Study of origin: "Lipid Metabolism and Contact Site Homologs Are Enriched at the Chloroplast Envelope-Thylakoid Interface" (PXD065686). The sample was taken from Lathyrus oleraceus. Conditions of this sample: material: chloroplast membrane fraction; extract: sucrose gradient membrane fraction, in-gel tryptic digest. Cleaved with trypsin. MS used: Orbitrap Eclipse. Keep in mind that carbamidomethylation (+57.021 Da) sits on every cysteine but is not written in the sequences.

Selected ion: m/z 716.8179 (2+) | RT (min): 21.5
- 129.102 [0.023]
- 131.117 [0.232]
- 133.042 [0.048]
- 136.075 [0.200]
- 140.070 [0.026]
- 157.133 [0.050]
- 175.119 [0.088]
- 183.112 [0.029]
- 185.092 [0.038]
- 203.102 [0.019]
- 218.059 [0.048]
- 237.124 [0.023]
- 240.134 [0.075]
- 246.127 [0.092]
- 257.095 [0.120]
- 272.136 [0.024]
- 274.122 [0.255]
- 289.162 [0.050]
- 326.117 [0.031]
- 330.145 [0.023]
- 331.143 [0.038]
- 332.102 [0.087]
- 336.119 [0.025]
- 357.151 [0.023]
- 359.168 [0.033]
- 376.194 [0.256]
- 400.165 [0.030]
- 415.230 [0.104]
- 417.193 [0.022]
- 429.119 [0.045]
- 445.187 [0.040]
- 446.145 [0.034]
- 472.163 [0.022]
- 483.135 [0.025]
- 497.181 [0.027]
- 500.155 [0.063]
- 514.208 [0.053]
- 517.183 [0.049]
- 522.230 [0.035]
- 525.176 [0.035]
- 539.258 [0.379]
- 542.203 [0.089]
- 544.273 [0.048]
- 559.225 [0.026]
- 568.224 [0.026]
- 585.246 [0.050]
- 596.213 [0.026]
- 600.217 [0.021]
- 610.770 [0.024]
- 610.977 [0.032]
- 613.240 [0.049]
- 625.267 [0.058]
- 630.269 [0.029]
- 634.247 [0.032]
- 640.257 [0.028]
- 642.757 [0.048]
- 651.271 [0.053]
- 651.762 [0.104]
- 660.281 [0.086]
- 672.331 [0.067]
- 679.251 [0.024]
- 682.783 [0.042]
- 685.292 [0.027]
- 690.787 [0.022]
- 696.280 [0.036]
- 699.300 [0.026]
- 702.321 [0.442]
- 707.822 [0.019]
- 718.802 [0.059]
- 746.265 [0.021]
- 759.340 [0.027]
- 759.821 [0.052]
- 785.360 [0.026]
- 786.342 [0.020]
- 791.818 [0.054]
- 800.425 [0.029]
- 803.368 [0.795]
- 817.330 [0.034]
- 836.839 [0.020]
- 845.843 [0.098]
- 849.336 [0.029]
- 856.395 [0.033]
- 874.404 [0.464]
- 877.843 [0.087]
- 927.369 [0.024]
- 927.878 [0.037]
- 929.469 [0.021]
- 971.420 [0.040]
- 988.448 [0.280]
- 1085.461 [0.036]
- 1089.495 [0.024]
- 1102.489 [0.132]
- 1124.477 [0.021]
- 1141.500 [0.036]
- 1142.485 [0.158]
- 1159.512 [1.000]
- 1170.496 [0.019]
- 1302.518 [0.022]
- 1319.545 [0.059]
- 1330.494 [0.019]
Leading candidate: LCGNNATYYSNR (confidence 99%)
Mods: only the fixed ones | Elemental formula: C59H89N19O21S | Error: +0.8 ppm | Matched intensity: 70% | Observed mass: 1431.621 Da | Order taken from the database: none
Ion assignments: imm. C(cam) (133.042); imm. Y (136.075); y1 (175.119); CG internal (218.059); a2 (246.127); y2-17 (272.136); b2 (274.122); y2 (289.162); b3 (331.143); CGN internal (332.102); GNNA internal (357.151); y3-17 (359.168); y3 (376.194); a4 (417.193); b4 (445.187); CGNN internal (446.145); y4-17 (522.230); y4 (539.258); b5-17 (542.203); b5 (559.225); b6-17 (613.240); b6 (630.269); y11-18^2 (651.271); y11-17^2 (651.762); y11^2 (660.281); y5-17 (685.292); y5 (702.321); y6-18 (785.360); y6-17 (786.342); y6 (803.368); y7-18 (856.395); y7 (874.404); y8-17 (971.420); y8 (988.448); y9-17 (1085.461); y9 (1102.489); y10-18 (1141.500); y10-17 (1142.485); y10 (1159.512); y11-17 (1302.518); y11 (1319.545)